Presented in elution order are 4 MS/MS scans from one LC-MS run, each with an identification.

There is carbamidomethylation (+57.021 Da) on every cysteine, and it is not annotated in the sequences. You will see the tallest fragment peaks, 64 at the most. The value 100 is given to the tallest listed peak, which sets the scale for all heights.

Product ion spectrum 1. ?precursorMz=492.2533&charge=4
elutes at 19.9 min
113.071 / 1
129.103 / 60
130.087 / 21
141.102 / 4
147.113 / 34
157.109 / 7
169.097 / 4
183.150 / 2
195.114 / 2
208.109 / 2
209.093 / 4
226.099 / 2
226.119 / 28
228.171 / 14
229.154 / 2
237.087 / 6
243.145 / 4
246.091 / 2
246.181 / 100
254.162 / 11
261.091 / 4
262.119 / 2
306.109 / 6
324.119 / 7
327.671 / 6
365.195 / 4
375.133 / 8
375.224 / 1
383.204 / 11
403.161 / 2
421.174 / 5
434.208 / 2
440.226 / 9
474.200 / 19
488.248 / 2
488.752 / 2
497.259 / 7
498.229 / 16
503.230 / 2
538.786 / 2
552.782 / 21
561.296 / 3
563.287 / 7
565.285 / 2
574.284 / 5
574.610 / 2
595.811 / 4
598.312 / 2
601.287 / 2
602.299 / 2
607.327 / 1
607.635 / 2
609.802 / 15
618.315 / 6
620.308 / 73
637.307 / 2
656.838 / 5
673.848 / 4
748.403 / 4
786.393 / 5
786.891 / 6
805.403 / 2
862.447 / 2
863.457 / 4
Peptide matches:
* RPEDRPAGPQNKGGMEVK (almost certain)
Assignments:
| m/z | ion |
|---|---|
| 129.103 | y1-H2O |
| 130.087 | y1-NH3 |
| 141.102 | int PA-CO |
| 147.113 | y1 |
| 169.097 | int PA |
| 226.119 | int PQ |
| 228.171 | y2-H2O |
| 229.154 | y2-NH3 |
| 243.145 | int NK |
| 246.091 | int GGM |
| 246.181 | y2 |
| 254.162 | b2 |
| 261.091 | int ME |
| 327.671 | b5++ |
| 365.195 | b3-H2O |
| 375.133 | int GGME |
| 375.224 | y3 |
| 383.204 | b3 |
| 440.226 | b8++ |
| 488.752 | b9++ |
| 498.229 | b4 |
| 552.782 | b10++ |
| 563.287 | y5 |
| 574.284 | b16+++ |
| 601.287 | b11-NH3++ |
| 602.299 | y6-H2O |
| 609.802 | b11++ |
| 620.308 | y6 |
| 637.307 | b5-NH3 |
| 656.838 | y13++ |
| 673.848 | b12++ |
| 748.403 | y7 |
| 805.403 | b7-NH3 |
| 862.447 | y8 |

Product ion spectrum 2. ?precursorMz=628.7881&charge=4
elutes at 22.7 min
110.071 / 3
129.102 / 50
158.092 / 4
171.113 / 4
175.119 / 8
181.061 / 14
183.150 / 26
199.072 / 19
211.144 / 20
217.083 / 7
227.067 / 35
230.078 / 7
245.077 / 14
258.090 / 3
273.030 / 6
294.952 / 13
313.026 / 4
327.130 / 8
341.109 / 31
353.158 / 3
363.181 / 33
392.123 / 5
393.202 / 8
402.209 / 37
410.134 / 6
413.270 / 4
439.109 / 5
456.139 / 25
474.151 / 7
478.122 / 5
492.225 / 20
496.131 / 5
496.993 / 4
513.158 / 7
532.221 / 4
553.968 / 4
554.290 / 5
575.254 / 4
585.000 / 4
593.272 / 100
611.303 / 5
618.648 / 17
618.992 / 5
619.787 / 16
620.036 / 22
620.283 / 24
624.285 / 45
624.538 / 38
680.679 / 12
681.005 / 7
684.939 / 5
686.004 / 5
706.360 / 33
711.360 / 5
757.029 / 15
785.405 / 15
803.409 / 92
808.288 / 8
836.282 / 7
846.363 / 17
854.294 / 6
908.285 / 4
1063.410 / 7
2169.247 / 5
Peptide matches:
* EDNDGEGHARPQSGMKPLTEGMR (highly likely)
Assignments:
| m/z | ion |
|---|---|
| 110.071 | H immonium |
| 158.092 | y1-NH3 |
| 175.119 | y1 |
| 183.150 | int PL-CO |
| 211.144 | int PL |
| 217.083 | a2 |
| 227.067 | b2-H2O |
| 230.078 | int DN |
| 245.077 | b2 |
| 341.109 | b3-H2O |
| 363.181 | y3 |
| 393.202 | y7-H2O++ |
| 402.209 | y7++ |
| 456.139 | b4-H2O |
| 474.151 | b4 |
| 492.225 | y4 |
| 513.158 | b5-H2O |
| 593.272 | y5 |
| 624.285 | precursor-H2O++++ |
| 624.538 | precursor-NH3++++ |
| 706.360 | y6 |
| 785.405 | y7-H2O |
| 803.409 | y7 |
| 836.282 | b8-H2O |
| 846.363 | b16-H2O++ |
| 854.294 | b8 |

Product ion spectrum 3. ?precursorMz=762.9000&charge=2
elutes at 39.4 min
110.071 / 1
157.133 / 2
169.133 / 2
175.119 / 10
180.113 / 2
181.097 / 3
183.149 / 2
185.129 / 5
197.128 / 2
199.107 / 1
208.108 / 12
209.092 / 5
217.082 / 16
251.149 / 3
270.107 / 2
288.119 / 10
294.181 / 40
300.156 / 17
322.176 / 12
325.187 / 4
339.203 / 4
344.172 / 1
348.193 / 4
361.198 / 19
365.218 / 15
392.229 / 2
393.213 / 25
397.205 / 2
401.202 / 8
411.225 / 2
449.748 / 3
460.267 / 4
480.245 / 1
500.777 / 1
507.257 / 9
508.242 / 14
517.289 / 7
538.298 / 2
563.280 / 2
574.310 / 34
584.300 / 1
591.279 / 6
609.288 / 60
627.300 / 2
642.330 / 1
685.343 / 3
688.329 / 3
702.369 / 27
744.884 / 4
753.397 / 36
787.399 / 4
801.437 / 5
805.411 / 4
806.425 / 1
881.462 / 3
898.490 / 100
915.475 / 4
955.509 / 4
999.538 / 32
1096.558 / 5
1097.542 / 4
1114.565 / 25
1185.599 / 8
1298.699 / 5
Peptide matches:
* QPLADTPVQGGVWR via the M+1 peak (highly likely)
Assignments:
| m/z | ion |
|---|---|
| 157.133 | int LA-CO |
| 169.133 | int PV-CO |
| 175.119 | y1 |
| 181.097 | int TP-H2O |
| 185.129 | int LA |
| 197.128 | int PV |
| 199.107 | int TP |
| 208.108 | b2-H2O |
| 209.092 | b2-NH3 |
| 217.082 | int DT |
| 270.107 | int ADT-H2O |
| 288.119 | int ADT |
| 300.156 | int LAD |
| 322.176 | b3-NH3 |
| 325.187 | int PVQ |
| 339.203 | b3 |
| 344.172 | y2-NH3 |
| 361.198 | y2 |
| 392.229 | b4-H2O |
| 393.213 | b4-NH3 |
| 397.205 | int PLAD |
| 401.202 | int LADT |
| 449.748 | y8++ |
| 460.267 | y3 |
| 507.257 | b5-H2O |
| 508.242 | b5-NH3 |
| 517.289 | y4 |
| 538.298 | int PVQGGV |
| 574.310 | y5 |
| 584.300 | y11-H2O++ |
| 609.288 | b6-NH3 |
| 685.343 | y6-NH3 |
| 702.369 | y6 |
| 753.397 | precursor-H2O++ |
| 801.437 | y7 |
| 805.411 | b8-NH3 |
| 881.462 | y8-NH3 |
| 898.490 | y8 |
| 999.538 | y9 |
| 1096.558 | y10-H2O |
| 1097.542 | y10-NH3 |
| 1114.565 | y10 |
| 1185.599 | y11 |

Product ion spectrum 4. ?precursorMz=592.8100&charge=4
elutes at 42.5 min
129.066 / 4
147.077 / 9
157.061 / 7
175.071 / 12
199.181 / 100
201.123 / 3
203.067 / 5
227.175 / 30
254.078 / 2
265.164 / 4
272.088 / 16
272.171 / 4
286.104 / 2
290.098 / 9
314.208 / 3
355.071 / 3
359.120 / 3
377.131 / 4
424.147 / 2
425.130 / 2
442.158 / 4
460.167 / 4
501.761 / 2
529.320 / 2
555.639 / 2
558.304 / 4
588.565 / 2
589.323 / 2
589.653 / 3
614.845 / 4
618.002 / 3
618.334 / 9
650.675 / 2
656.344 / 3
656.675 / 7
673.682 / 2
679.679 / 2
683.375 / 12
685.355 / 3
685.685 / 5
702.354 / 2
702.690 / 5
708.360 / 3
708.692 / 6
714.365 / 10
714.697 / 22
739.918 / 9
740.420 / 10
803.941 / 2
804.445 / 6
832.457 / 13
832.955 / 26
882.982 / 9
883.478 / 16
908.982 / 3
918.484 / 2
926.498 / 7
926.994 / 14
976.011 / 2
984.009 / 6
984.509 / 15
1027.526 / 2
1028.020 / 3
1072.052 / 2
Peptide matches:
* IISSDSTGQ[Deamidated]LHLLMVNETRPR (highly likely)
* IISSDSTGQLHLLMVNETRPR via the M+1 peak (less likely)
Either deamidation, or the instrument picked a heavier isotope.
Assignments under the best match:
| m/z | ion |
|---|---|
| 147.077 | int SS-CO |
| 157.061 | int SS-H2O |
| 175.071 | int SS |
| 199.181 | a2 |
| 201.123 | int IS |
| 203.067 | int SD |
| 227.175 | b2 |
| 265.164 | y4++ |
| 272.088 | int SSD-H2O |
| 272.171 | y2 |
| 290.098 | int SSD |
| 314.208 | b3 |
| 377.131 | int SSDS |
| 501.761 | y8++ |
| 529.320 | y4 |
| 555.639 | y14+++ |
| 558.304 | y9++ |
| 588.565 | precursor-NH3++++ |
| 589.323 | y15+++ |
| 589.653 | y15+++ iso1 |
| 614.845 | y10++ |
| 618.334 | y16+++ |
| 656.675 | y17+++ |
| 683.375 | y11++ |
| 685.685 | y18+++ |
| 714.697 | y19+++ |
| 739.918 | y12++ |
| 740.420 | y12++ iso1 |
| 804.445 | y13++ |
| 832.955 | y14++ |
| 883.478 | y15++ |
| 918.484 | y16-NH3++ |
| 926.994 | y16++ |
| 984.509 | y17++ |
| 1028.020 | y18++ |

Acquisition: Derived from Homo sapiens. The digesting enzyme was trypsin. Fragmentation was carried out by HCD.